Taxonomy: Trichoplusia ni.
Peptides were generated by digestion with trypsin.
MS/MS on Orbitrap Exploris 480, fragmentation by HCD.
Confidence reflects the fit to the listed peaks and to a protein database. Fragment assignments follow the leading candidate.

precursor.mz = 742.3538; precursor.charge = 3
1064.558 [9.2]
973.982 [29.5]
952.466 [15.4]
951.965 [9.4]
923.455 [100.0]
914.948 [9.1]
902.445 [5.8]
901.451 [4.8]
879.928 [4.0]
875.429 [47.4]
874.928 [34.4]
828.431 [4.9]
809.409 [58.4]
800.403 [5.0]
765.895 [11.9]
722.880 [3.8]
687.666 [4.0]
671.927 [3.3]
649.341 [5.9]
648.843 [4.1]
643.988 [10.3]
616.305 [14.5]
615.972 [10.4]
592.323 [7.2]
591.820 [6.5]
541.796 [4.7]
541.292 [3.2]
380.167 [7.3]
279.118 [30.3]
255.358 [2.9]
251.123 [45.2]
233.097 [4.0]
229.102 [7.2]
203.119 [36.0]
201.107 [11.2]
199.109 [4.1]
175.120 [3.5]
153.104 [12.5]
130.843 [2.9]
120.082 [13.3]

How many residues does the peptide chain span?
19 residues in total.

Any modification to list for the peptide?
Negative.

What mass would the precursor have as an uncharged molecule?
Applying (m/z − 1.00728) × 3 yields 2224.040 Da.

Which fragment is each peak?
ion	m/z
Imm-F	120.08
y(1)	175.12
internal-TP	199.11
internal-PM-CO	201.11
internal-PM	229.10
internal-MT	233.10
a(2)	251.12
b(2)	279.12
b(3)	380.17
y(9) 2+	541.29
y(10) 2+	591.82
y(10) 2+ isotope	592.32
y(16) 3+	615.97
y(16) 3+ isotope	616.31
y(11) 2+	648.84
y(11) 2+ isotope	649.34
y(13) 2+	765.90
y(14)-H2O 2+	800.40
y(14) 2+	809.41
y(7)	828.43
y(15) 2+	874.93
y(15) 2+ isotope	875.43
y(16)-NH3 2+	914.95
y(16) 2+	923.46
y(17) 2+	973.98
y(9)-NH3	1064.56

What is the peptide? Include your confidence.
1. FMTPMSSFNTPRPEELQGR, 99%